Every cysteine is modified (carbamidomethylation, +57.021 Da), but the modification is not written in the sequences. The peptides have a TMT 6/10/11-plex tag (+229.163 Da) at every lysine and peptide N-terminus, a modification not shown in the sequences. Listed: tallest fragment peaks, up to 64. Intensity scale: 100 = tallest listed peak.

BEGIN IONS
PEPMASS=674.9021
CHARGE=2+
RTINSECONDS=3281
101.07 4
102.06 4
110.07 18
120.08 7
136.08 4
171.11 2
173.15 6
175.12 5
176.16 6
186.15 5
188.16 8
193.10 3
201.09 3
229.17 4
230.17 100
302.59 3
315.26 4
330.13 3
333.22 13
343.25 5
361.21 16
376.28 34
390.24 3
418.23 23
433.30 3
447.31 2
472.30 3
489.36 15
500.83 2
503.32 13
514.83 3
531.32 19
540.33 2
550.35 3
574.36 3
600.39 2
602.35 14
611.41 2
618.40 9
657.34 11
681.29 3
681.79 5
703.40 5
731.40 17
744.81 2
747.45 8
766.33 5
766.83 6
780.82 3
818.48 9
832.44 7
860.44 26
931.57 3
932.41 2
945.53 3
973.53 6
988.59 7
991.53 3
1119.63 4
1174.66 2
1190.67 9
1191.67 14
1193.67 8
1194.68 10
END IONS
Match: MGLAEEIK, almost certain, 99%
Molecular formula: C54[13C]8H107N11[15N]2O17S
Intensity explained: 66%
Bond coverage: 7 of 7
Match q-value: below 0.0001
From protein: Acetyl-CoA carboxylase 2 (Acacb, E9Q4Z2)
Measured neutral mass: 1347.790 Da
Order not shown by the fragments: none
Ion assignments: imm(E) (102.06), GL internal (171.11), AE internal (201.09), whole tag (230.17), AEE internal (330.13), a1 (333.22), b1 (361.21), y1 (376.28), a2 (390.24), b2 (418.23), y2 (489.36), a3 (503.32), b3 (531.32), a4 (574.36), y3-H2O (600.39), b4 (602.35), y3 (618.40), a5 (703.40), b5 (731.40), y4 (747.45), y5 (818.48), a6 (832.44), b6 (860.44), y6 (931.57), a7 (945.53), b7 (973.53), y7 (988.59)

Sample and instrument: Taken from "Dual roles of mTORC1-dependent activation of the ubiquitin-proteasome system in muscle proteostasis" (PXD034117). Organism: Mus musculus. Sample details: material: skeletal muscle. Peptides were generated by digestion with trypsin. Measurements were performed with Q Exactive HF as the instrument.